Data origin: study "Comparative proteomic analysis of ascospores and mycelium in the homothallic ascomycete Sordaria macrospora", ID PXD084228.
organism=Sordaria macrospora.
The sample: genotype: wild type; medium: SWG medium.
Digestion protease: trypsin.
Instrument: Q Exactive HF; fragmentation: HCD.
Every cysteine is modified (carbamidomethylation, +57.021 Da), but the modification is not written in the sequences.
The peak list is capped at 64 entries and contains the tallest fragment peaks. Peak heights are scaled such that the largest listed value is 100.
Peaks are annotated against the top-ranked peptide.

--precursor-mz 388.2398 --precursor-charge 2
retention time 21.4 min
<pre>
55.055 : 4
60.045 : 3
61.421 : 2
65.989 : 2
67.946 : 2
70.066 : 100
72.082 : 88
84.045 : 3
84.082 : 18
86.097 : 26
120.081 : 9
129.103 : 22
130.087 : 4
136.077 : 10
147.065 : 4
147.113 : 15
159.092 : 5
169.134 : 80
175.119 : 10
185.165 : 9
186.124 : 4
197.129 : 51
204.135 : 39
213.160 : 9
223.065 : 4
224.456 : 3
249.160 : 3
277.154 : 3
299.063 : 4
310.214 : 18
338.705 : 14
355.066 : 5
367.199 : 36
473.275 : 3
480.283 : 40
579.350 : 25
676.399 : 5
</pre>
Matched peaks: 70.066 is P immonium, 72.082 is V immonium, 84.082 is K-NH3 immonium, 86.097 is L/I immonium, 129.103 is y1-H2O, 130.087 is y1-NH3, 136.077 is Y immonium, 147.113 is y1, 169.134 is a2, 185.165 is internal VL-CO, 186.124 is y2-H2O, 197.129 is b2, 204.135 is y2, 213.160 is internal VL, 249.160 is internal LY-CO, 277.154 is internal LY, 310.214 is internal PVL, 338.705 is y6^2, 367.199 is y3, 473.275 is internal PVLY, 480.283 is y4, 579.350 is y5, 676.399 is y6
Plausible peptides:
  VPVLYGK, 0.99
Modifications: none; Precursor error: +1.4 ppm; Cleavages seen: 6 of 6; Protein: RmlD-like substrate binding domain-containing protein (SMACR_03246, A0A8S8ZUG2); Protein positions: 253-259; Protein's organism: Sordaria macrospora